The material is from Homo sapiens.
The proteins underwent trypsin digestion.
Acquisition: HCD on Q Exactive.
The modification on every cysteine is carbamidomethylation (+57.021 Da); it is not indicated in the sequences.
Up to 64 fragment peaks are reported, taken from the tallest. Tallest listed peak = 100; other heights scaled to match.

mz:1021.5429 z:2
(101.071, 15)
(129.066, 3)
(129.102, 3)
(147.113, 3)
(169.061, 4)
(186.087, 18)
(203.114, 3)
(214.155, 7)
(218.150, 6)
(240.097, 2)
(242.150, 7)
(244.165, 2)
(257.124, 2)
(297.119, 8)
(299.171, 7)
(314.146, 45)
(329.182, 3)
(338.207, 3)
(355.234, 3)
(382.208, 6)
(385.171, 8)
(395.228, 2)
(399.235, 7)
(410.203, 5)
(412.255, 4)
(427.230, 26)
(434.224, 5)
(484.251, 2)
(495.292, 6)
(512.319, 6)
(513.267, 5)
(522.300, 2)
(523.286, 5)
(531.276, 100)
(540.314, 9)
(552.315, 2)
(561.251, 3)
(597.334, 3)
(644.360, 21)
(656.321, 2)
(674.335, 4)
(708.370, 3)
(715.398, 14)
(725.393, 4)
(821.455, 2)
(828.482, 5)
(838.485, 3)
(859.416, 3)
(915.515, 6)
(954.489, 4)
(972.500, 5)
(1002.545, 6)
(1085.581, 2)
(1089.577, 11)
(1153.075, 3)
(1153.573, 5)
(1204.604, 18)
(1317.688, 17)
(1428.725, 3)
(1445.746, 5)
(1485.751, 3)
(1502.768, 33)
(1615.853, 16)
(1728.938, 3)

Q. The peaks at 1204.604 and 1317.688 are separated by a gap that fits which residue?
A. A residue mass of 113.084, that of leucine or isoleucine (L/I), matches the observed gap of 113.084.

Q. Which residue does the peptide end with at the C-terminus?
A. Lysine (K)

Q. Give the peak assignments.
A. 147.113 -> y1; 218.150 -> y2; 434.224 -> y4; 531.276 -> y5; 644.360 -> y6; 715.398 -> y7; 828.482 -> y8; 915.515 -> y9; 1002.545 -> y10; 1089.577 -> y11; 1204.604 -> y12; 1317.688 -> y13; 1445.746 -> y14; 1502.768 -> y15; 1615.853 -> y16; 1728.938 -> y17; 186.087 -> b2; 314.146 -> b3; 427.230 -> b4; 540.314 -> b5; 597.334 -> b6; 725.393 -> b7; 838.485 -> b8; 129.102 -> y1-H2O; 329.182 -> y3-H2O; 513.267 -> y5-H2O; 1428.725 -> y14-NH3; 1485.751 -> y15-NH3; 169.061 -> b2-NH3; 297.119 -> b3-NH3; 410.203 -> b4-NH3; 522.300 -> b5-H2O; 523.286 -> b5-NH3; 708.370 -> b7-NH3; 821.455 -> b8-NH3; 399.235 -> a4; 512.319 -> a5; 214.155 -> int. QI-CO; 242.150 -> int. QI; 257.124 -> int. QQ; 299.171 -> int. LGQ; 355.234 -> int. QIL; 385.171 -> int. PSEA; 412.255 -> int. QILG; 101.071 -> Imm-Q

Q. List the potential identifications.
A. GQQILGQLDSSSLALPSEAK
Confidence in the match: 0.99

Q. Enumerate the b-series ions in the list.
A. b2, b3, b4, b5, b6, b7 and b8.

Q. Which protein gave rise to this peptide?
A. Plakophilin-2 (PKP2, Q99959), residues 18 to 37.

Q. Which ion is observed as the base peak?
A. The ion y5 gives the peak at m/z 531.276; it corresponds to the last 5 residues (PSEAK), charge 1+.

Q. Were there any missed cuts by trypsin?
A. Missed sites: 0.